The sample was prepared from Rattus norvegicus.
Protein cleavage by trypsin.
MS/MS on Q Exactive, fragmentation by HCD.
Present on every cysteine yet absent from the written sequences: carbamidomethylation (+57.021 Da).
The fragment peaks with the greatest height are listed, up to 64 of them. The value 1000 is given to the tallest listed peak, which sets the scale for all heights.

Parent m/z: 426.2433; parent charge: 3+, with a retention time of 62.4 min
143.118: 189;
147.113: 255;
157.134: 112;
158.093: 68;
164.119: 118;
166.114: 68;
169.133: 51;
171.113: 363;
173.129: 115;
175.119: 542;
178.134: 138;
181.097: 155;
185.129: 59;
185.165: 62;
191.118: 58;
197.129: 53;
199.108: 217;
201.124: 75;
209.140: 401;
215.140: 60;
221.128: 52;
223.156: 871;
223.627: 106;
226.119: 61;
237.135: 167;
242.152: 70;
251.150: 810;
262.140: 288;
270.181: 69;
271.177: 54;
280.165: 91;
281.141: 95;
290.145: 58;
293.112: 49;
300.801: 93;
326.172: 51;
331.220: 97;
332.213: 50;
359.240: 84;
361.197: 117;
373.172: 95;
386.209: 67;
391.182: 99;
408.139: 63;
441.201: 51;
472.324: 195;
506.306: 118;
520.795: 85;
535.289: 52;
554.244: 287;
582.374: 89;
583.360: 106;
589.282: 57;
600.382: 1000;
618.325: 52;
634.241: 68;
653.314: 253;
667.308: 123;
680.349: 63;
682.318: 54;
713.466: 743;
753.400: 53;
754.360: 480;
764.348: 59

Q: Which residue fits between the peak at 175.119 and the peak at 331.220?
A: Gap 156.101: arginine (R), residue mass 156.101.

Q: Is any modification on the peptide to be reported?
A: None to report.

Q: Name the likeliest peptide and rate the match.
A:
1. HVLGVPLDDRR (99%)

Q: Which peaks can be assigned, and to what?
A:
* 175.119 = y1
* 331.220 = y2
* 166.114 = y2²⁺
* 223.627 = y3²⁺
* 281.141 = y4²⁺
* 386.209 = y6²⁺
* 520.795 = y9²⁺
* 237.135 = b2
* 506.306 = b5
* 158.093 = y1-NH3
* 753.400 = y6-H2O
* 209.140 = a2

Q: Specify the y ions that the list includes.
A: y1, y2, y3, y4, y6 and y9.

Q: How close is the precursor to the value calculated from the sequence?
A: A theoretical m/z of 426.2422 puts the error at +2.6 ppm.

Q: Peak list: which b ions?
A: b2 and b5.